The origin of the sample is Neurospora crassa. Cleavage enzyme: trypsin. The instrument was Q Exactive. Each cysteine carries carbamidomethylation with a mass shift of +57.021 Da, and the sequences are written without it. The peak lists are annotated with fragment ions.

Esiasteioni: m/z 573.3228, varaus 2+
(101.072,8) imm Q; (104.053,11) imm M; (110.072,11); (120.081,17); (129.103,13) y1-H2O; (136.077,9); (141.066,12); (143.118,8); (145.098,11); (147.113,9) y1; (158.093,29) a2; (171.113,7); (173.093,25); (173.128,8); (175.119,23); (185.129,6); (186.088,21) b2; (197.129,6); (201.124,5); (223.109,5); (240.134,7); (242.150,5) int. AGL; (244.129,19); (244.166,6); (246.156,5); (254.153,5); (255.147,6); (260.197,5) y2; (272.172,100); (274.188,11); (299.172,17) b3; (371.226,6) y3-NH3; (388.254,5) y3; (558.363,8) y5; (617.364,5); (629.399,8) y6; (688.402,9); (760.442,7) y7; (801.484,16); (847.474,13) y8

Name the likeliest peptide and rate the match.
NALSMAGLQIK
Confidence in the match: 0.99
Runners-up: none close

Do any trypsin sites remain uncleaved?
No missed sites.